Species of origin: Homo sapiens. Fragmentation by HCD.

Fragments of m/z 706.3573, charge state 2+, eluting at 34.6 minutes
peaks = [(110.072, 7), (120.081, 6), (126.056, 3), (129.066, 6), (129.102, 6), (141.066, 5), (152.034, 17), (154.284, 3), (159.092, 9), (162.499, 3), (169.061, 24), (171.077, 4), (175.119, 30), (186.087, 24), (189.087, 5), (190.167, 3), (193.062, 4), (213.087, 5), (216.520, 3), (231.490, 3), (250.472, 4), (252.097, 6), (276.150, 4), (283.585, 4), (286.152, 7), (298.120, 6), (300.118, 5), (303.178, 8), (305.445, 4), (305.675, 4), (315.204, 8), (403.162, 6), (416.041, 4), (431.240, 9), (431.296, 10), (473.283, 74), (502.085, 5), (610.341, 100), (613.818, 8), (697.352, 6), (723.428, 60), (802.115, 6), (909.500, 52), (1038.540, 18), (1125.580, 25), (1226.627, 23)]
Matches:
1. GQTSEWIHGIQR	99%
Modified residues: none
Calculated mass: 1410.7004 Da
Error: -0.3 ppm
Explained intensity: 77%
Neutral mass: 1410.700 Da
Ions assigned:
* 110.072 = imm H
* 159.092 = imm W
* 169.061 = b2-NH3
* 171.077 = int(TS-H2O)
* 175.119 = y1
* 186.087 = b2
* 189.087 = int(TS)
* 286.152 = y2-NH3
* 303.178 = y2
* 403.162 = int(SEW)
* 473.283 = y4
* 610.341 = y5
* 613.818 = y10++
* 697.352 = precursor-H2O++
* 723.428 = y6
* 909.500 = y7
* 1038.540 = y8
* 1125.580 = y9
* 1226.627 = y10